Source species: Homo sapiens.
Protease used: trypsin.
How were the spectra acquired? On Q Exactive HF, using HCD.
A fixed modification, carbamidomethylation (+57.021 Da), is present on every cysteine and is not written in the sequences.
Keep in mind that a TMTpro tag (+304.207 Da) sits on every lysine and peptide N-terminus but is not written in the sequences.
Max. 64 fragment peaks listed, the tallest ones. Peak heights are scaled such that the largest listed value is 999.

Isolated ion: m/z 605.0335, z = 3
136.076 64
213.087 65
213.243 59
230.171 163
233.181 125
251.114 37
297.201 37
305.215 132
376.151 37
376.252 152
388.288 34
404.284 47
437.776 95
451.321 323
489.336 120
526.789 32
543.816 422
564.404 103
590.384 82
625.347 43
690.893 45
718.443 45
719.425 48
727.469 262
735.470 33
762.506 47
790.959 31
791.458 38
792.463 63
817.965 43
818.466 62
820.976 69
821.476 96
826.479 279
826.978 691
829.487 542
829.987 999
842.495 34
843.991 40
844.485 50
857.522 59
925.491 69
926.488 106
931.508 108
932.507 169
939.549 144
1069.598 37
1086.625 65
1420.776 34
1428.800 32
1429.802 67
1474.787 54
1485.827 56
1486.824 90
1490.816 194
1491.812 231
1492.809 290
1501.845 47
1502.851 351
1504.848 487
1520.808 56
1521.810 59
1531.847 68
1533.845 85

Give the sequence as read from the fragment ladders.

The 3+ precursor ion, m/z 605.0335, has neutral mass 1812.079 Da.

The y ladder begins at 19.018 (water plus a proton) and is read from the C-terminus:
y1 451.321: +432.303 = K(+304.21)
y2 564.404: +113.083 = L/I
y3 727.469: +163.065 = Y
y4 842.495: +115.026 = D
y5 939.549: +97.054 = P
From the final y ion to the full peptide (MH+): 873.54 = an unread stretch

b fragments, read from the N-terminus, starting with one proton (1.007):
b1 376.252: +375.245 = A with the terminal +304.21
b2 489.336: +113.084 = L/I
b3 590.384: +101.048 = T
b4 718.443: +128.059 = Q
b 1086.625: +368.182 = an unread stretch
Whole peptide (MH+, less water) minus the last b ion: 708.45 = an unread stretch

The complement of y 939.549 lies 156.10 from b 718.443: R

Matched peptide: ALTQRPDYIK. Calculated mass: 1812.075 Da. The steps do not tell L from I, so the letters chosen there are not shown by the ladders.

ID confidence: 99%
Marked peaks: 543.816 -> b_7++, 451.321 -> y_1+, 727.469 -> y_3+, 376.252 -> b_1+, 939.549 -> y_5+, 305.215 -> intact tag, 489.336 -> b_2+, 564.404 -> y_2+, 437.776 -> b_5++, 590.384 -> b_3+, 1086.625 -> b_7+, 136.076 -> immonium Y, 857.522 -> b_5-NH3+, 719.425 -> y_9++, 718.443 -> b_4+, 625.347 -> b_8++, 376.151 -> int(PDY), 1069.598 -> b_7-NH3+, 842.495 -> y_4+